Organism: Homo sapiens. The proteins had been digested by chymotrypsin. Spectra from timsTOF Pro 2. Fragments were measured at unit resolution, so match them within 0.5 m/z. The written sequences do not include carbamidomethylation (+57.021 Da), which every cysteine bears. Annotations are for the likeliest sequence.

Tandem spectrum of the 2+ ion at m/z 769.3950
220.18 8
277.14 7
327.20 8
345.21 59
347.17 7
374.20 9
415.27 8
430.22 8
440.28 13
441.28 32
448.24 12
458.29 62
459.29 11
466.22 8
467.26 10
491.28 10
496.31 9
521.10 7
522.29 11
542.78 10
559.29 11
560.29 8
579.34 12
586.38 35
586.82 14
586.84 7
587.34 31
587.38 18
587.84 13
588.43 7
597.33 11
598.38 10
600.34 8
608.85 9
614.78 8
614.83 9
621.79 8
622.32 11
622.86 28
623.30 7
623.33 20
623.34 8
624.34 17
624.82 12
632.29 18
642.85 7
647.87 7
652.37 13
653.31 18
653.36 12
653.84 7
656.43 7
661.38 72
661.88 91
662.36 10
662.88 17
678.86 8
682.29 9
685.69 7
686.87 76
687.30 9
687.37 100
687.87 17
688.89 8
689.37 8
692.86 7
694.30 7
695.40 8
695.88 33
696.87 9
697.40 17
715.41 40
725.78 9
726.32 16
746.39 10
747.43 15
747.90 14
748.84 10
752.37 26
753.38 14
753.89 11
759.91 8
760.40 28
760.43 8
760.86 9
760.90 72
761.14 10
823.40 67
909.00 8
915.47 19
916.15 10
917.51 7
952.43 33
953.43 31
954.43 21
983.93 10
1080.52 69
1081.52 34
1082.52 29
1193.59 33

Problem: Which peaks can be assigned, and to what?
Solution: 522.29 = y4, 623.33 = y5 +T, 752.37 = y6 +E, 823.40 = y7 +A, 952.43 = y8 +E, 1080.52 = y9 +K, 1193.59 = y10 +L, 597.33 = y10^2, 661.38 = y11^2 +K, 345.21 = b3 +TDK, 458.29 = b4 +L, 586.38 = b5 +K, 715.41 = b6 +E, 915.47 = b8 +AE, 586.84 = b10^2 +TR, 686.87 = b12^2 +AE, 277.14 = y2-H2O, 327.20 = b3-H2O, 440.28 = b4-H2O, 441.28 = b4-NH3, 697.40 = b6-H2O, 430.22 = a4, 760.40 = parent-H2O^2, 459.29 = b4 M+1, 753.38 = y6 M+1, 1081.52 = y9 M+1

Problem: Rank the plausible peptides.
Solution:
* TDKLKEAETRAEF	0.99

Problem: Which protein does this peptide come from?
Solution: Tropomyosin alpha-3 chain (TPM3, P06753), residues 230 to 242.